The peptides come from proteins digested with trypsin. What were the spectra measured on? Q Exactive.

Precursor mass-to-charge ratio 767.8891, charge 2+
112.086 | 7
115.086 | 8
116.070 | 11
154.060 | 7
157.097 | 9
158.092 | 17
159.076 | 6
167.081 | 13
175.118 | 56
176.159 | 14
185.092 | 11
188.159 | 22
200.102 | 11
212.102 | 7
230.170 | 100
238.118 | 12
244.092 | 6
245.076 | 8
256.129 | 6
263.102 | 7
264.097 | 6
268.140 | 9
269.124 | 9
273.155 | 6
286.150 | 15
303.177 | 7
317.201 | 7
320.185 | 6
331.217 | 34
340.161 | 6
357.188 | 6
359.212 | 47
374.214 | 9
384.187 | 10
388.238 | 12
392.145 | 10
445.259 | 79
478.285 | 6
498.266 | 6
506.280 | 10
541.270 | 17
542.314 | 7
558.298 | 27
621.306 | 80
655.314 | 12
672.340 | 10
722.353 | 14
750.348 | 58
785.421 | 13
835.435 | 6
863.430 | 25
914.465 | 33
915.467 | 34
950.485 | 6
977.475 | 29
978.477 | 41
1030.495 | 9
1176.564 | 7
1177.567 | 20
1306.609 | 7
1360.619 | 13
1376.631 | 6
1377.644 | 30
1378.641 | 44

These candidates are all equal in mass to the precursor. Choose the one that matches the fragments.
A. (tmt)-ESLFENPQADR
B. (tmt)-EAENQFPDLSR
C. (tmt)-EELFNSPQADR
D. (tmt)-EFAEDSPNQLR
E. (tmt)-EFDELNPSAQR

The answer is (tmt)-EFDELNPSAQR, option E. Counting the matched b and y ions gives 4 for A, 3 for B, 3 for C, 4 for D and 14 for E.

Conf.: near certain
Labelled peaks: 112.086 -> imm R-NH3 | 157.097 -> internal-PS-CO | 158.092 -> y1-NH3 | 159.076 -> internal-SA | 167.081 -> internal-PS-H2O | 175.118 -> y1 | 185.092 -> internal-PS | 200.102 -> internal-AQ | 212.102 -> internal-NP | 230.170 -> whole tag | 238.118 -> internal-PSA-H2O | 245.076 -> internal-DE | 256.129 -> internal-PSA | 263.102 -> internal-FD | 286.150 -> y2-NH3 | 303.177 -> y2 | 331.217 -> a1 | 357.188 -> y3-NH3 | 359.212 -> b1 | 374.214 -> y3 | 384.187 -> internal-PSAQ | 392.145 -> internal-FDE | 478.285 -> a2 | 506.280 -> b2 | 541.270 -> y5-NH3 | 558.298 -> y5 | 621.306 -> b3 | 655.314 -> y6-NH3 | 672.340 -> y6 | 722.353 -> a4 | 750.348 -> b4 | 785.421 -> y7 | 835.435 -> a5 | 863.430 -> b5 | 914.465 -> y8 | 915.467 -> y8 isotope | 977.475 -> b6 | 1176.564 -> y10